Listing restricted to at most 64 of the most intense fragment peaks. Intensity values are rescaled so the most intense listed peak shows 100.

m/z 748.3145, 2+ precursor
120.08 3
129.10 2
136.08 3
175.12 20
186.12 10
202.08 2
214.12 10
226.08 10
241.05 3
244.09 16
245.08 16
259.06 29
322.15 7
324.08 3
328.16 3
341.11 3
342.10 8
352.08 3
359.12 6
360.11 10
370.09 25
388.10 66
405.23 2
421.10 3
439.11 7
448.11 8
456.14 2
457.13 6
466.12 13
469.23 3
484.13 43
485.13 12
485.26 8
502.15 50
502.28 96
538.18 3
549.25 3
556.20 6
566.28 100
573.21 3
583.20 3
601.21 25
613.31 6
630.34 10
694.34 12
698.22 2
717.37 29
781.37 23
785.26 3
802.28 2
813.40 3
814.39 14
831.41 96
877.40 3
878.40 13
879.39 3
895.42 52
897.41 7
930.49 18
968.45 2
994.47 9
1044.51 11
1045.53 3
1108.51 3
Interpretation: (+27.99)-DDENVNSQPFM(+15.99)R
How sure: 0.75
Alternative assignments: n/a
Neutral mass: 1494.614 Da
Annotated peaks: 120.08 -> imm(F), 175.12 -> y1, 186.12 -> internal NV-CO, 202.08 -> internal NS, 214.12 -> internal NV, 226.08 -> internal EN-H2O, 241.05 -> b2-H2O, 244.09 -> internal EN, 245.08 -> internal DE, 259.06 -> b2, 322.15 -> y2, 328.16 -> internal NVN, 341.11 -> internal DEN-H2O, 359.12 -> internal DEN, 360.11 -> a3, 370.09 -> b3-H2O, 388.10 -> b3, 405.23 -> y3-CH4SO, 469.23 -> y3, 484.13 -> b4-H2O, 502.15 -> b4, 502.28 -> y4-CH4SO, 549.25 -> y4-NH3, 566.28 -> y4, 583.20 -> b5-H2O, 601.21 -> b5, 630.34 -> y5-CH4SO, 694.34 -> y5, 698.22 -> b6-NH3, 717.37 -> y6-CH4SO, 781.37 -> y6, 785.26 -> b7-NH3, 802.28 -> b7, 831.41 -> y7-CH4SO, 877.40 -> y7-H2O, 878.40 -> y7-NH3, 895.42 -> y7, 930.49 -> y8-CH4SO, 994.47 -> y8, 1108.51 -> y9

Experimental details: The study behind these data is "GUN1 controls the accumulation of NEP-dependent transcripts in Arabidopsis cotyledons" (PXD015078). Organism(s): Arabidopsis thaliana. Sample details: strain: Col-0; genotype: wild type; material: seedlings (cotyledons); treatment: none (no lincomycin); time: 6 days after sowing; extract: soluble protein fraction. Digestion of the proteins employed trypsin. Measurements were performed with Q Exactive as the instrument.